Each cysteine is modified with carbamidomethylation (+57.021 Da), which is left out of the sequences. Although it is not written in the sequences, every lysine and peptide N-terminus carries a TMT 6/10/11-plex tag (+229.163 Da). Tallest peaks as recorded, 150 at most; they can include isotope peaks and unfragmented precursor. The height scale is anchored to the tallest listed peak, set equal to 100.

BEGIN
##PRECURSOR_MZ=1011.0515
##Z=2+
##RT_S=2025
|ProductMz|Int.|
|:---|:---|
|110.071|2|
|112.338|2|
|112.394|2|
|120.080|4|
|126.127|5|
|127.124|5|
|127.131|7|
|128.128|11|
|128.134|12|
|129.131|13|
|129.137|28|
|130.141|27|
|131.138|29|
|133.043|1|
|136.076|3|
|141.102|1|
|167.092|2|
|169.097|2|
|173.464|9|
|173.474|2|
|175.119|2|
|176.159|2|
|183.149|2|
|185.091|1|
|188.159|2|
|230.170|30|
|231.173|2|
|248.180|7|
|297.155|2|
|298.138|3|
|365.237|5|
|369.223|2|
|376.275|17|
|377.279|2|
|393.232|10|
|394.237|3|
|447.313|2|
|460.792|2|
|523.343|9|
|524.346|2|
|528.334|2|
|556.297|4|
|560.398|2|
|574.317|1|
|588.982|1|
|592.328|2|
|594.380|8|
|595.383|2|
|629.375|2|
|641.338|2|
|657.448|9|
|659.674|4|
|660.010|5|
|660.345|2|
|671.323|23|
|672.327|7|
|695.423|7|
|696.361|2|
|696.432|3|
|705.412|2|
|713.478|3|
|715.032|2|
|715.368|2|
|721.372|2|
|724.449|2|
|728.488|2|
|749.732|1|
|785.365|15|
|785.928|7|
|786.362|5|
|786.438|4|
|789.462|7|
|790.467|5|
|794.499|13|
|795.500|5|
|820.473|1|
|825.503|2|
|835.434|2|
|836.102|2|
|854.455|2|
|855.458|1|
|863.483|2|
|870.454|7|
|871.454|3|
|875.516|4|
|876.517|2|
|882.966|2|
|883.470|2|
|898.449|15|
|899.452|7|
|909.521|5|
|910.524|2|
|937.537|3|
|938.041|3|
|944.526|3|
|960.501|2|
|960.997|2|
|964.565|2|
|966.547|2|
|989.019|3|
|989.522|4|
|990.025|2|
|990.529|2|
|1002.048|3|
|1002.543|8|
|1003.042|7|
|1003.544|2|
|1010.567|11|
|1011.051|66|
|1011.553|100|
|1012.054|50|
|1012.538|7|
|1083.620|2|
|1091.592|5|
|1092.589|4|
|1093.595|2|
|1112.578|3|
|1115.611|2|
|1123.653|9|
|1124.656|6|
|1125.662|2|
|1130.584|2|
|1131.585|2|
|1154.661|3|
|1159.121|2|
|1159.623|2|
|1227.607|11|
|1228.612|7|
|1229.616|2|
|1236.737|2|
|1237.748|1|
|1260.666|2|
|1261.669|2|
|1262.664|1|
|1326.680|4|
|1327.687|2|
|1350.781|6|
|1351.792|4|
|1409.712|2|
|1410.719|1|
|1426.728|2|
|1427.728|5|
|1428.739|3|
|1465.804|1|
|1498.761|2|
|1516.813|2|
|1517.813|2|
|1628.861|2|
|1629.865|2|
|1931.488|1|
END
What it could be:
- YYDNIITDVTAFK (confident, 99%)
Calculated mass: 2020.0923 Da
Precursor mass error: -1.9 ppm
Intensity explained: 74%
Backbone bonds with an ion: 11 of 12
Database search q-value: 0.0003
Observed mass: 2020.088 Da
Stretches of unproven order: I6-T7
Annotated peaks: 120.080 = immonium F | 126.127 = tag reporter | 127.124 = tag reporter | 127.131 = tag reporter | 128.128 = tag reporter | 128.134 = tag reporter | 129.131 = tag reporter | 129.137 = tag reporter | 130.141 = tag reporter | 131.138 = tag reporter | 136.076 = immonium Y | 230.170 = intact tag | 231.173 = intact tag iso1 | 365.237 = a1 | 376.275 = y1 | 377.279 = y1 iso1 | 393.232 = b1 | 394.237 = b1 iso1 | 523.343 = y2 | 524.346 = y2 iso1 | 556.297 = b2 | 594.380 = y3 | 595.383 = y3 iso1 | 671.323 = b3 | 672.327 = b3 iso1 | 695.423 = y4 | 696.432 = y4 iso1 | 785.365 = b4 | 786.362 = b4 iso1 | 794.499 = y5 | 795.500 = y5 iso1 | 870.454 = a5 | 871.454 = a5 iso1 | 898.449 = b5 | 899.452 = b5 iso1 | 909.521 = y6 | 910.524 = y6 iso1 | 1002.048 = precursor-H2O^2 | 1002.543 = precursor-NH3^2 | 1003.042 = precursor-NH3^2 iso1 | 1003.544 = precursor-NH3^2 iso2 | 1011.051 = precursor^2 | 1011.553 = precursor^2 iso1 | 1012.054 = precursor^2 iso2 | 1112.578 = b7 | 1123.653 = y8 | 1124.656 = y8 iso1 | 1125.662 = y8 iso2 | 1227.607 = b8 | 1228.612 = b8 iso1 | 1229.616 = b8 iso2 | 1236.737 = y9 | 1237.748 = y9 iso1 | 1326.680 = b9 | 1327.687 = b9 iso1 | 1350.781 = y10 | 1351.792 = y10 iso1 | 1409.712 = b10-H2O | 1410.719 = b10-H2O iso1 | 1427.728 = b10 | 1428.739 = b10 iso1 | 1465.804 = y11 | 1498.761 = b11 | 1628.861 = y12 | 1629.865 = y12 iso1

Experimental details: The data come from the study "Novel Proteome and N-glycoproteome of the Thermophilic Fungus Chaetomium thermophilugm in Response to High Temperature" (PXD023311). Sample species: Thermochaetoides thermophila. Experimental condition: strain: CGMCC 3.17990; material: mycelium; medium: CCM medium; time: 3 days growth; temperature: 30, 50 and 55 °C mixed in one TMT set; fraction: 8. Digestion enzyme: trypsin. Instrument and fragmentation method: Q Exactive Plus, HCD.